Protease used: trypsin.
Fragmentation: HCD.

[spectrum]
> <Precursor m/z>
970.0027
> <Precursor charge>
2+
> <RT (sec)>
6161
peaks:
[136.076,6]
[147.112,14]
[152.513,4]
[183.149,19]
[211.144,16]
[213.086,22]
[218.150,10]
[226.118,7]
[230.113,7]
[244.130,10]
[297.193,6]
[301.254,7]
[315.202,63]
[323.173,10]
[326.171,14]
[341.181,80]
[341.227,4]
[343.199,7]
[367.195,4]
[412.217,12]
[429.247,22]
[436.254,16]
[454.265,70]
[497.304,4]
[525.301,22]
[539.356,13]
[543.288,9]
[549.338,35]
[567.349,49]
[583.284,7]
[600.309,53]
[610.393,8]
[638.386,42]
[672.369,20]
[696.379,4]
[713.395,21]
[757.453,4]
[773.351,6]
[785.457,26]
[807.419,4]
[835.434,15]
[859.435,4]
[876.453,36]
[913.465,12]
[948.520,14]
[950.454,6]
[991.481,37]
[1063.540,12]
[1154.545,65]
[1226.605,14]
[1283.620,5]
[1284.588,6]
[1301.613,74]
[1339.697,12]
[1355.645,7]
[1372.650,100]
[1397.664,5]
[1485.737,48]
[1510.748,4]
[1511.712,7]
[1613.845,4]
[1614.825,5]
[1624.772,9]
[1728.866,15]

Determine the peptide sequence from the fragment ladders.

At charge 2+, a precursor m/z of 970.0027 gives a neutral mass of 1937.991 Da.

y ions, from the C-terminus, starting at water plus a proton (19.018):
y1 147.112: +128.094 = K
y2 218.150: +71.038 = A
y3 315.202: +97.052 = P
y4 429.247: +114.045 = N
y5 543.288: +114.041 = N
y6 600.309: +57.021 = G
y7 713.395: +113.086 = L/I
y8 876.453: +163.058 = Y
y9 991.481: +115.028 = D
y10 1154.545: +163.064 = Y
y11 1301.613: +147.068 = F
y12 1372.650: +71.037 = A
y13 1485.737: +113.087 = L/I
y14 1613.845: +128.108 = K
y15 1728.866: +115.021 = D
Delta mass, final y ion to intact peptide (MH+): 210.13 = a gap consistent with L/I + P

b ladder, starting at 1.007 for a proton, read from the N-terminus:
b2 211.144: +210.137 = a gap consistent with L/I + P
b3 326.171: +115.027 = D
b4 454.265: +128.094 = K
b5 567.349: +113.084 = L/I
b6 638.386: +71.037 = A
b7 785.457: +147.071 = F
b8 948.520: +163.063 = Y
b9 1063.540: +115.020 = D
b10 1226.605: +163.065 = Y
b11 1339.697: +113.092 = L/I
b13 1510.748: +171.051 = a gap consistent with G + N

These singly charged ions give only part of the sequence: <gap 210.137>DKLAFYDYLGNNPAK. L = Leu or Ile.

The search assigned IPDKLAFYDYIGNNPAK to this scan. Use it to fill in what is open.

IP accounts for the 210.137 gap (calc. 210.137).
The peptide's calculated mass is 1937.989 Da.

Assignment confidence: secure
Labelled peaks:
* 147.112 = y_1 +K
* 218.150 = y_2 +A
* 315.202 = y_3 +P
* 429.247 = y_4 +N
* 543.288 = y_5 +N
* 600.309 = y_6 +G
* 713.395 = y_7 +I
* 876.453 = y_8 +Y
* 991.481 = y_9 +D
* 1154.545 = y_10 +Y
* 1301.613 = y_11 +F
* 1372.650 = y_12 +A
* 1485.737 = y_13 +L
* 1613.845 = y_14 +K
* 807.419 = y_14++
* 1728.866 = y_15 +D
* 913.465 = y_16++ +P
* 211.144 = b_2 +IP
* 326.171 = b_3 +D
* 454.265 = b_4 +K
* 567.349 = b_5 +L
* 638.386 = b_6 +A
* 785.457 = b_7 +F
* 948.520 = b_8 +Y
* 1063.540 = b_9 +D
* 1226.605 = b_10 +Y
* 1339.697 = b_11 +I
* 1510.748 = b_13 +GN
* 297.193 = y_3-H2O
* 412.217 = y_4-NH3
* 583.284 = y_6-NH3
* 859.435 = y_8-NH3
* 1284.588 = y_11-NH3
* 436.254 = b_4-H2O
* 549.338 = b_5-H2O
* 183.149 = a_2
* 539.356 = a_5
* 610.393 = a_6
* 213.086 = internal-PD
* 244.130 = internal-DK
* 341.181 = internal-PDK
* 525.301 = internal-PDKLA
* 672.369 = internal-PDKLAF
* 136.076 = imm Y